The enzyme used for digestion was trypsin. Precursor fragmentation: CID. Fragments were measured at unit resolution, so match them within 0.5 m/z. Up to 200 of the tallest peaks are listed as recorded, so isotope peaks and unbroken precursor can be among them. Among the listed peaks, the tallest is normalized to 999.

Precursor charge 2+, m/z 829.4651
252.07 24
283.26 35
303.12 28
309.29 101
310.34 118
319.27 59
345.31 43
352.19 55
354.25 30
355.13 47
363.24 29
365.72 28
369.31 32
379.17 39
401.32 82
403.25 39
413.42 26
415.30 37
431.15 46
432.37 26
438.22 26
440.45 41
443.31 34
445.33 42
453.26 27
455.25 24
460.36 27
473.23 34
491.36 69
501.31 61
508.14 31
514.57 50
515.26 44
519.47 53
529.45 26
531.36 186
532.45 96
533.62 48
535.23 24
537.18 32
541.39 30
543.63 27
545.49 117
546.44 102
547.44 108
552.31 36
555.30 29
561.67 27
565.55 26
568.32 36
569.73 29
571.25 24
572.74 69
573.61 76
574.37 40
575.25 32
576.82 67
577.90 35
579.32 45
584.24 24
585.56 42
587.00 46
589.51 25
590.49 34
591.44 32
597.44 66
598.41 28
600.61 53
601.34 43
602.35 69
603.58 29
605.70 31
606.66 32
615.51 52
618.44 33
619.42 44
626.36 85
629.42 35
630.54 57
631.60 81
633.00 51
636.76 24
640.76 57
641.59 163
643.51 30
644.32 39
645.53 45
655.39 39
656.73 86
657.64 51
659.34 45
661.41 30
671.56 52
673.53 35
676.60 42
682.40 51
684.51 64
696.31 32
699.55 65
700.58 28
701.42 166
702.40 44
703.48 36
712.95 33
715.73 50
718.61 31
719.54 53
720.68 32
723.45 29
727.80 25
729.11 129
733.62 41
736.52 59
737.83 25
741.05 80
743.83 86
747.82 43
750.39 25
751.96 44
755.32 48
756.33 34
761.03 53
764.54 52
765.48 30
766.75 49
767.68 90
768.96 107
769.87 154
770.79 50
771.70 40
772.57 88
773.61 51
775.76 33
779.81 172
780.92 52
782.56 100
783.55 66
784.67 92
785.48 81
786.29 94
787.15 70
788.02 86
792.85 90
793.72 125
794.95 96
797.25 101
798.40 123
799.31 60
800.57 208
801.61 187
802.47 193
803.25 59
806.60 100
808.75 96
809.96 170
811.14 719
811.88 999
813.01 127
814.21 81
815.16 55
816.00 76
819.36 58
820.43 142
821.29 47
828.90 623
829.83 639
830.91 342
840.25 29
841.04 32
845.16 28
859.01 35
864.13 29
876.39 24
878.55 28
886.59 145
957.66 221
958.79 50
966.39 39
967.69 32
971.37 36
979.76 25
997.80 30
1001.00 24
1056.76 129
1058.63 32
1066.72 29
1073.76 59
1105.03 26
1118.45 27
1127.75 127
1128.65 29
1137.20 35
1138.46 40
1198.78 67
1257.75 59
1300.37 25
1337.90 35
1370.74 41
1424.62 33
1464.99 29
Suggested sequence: AQFLAAVADADALIIR - secure, 99%
Error: -2.6 ppm
Observed mass: 1656.916 Da
Fragment annotation:
| m/z | ion |
|---|---|
| 401.32 | y3+ |
| 585.56 | y5+ |
| 886.59 | y8+ |
| 957.66 | y9+ |
| 1056.76 | y10+ |
| 1127.75 | y11+ |
| 1198.78 | y12+ |
| 656.73 | y13++ |
| 460.36 | b4+ |
| 531.36 | b5+ |
| 602.35 | b6+ |
| 701.42 | b7+ |
| 772.57 | b8+ |
| 1257.75 | b13+ |
| 1370.74 | b14+ |
| 443.31 | b4-NH3+ |
| 684.51 | b7-NH3+ |
| 319.27 | a3+ |
| 673.53 | a7+ |
| 820.43 | parent-H2O++ |
| 702.40 | b7+ iso1 |
| 773.61 | b8+ iso1 |
| 958.79 | y9+ iso1 |
| 1128.65 | y11+ iso1 |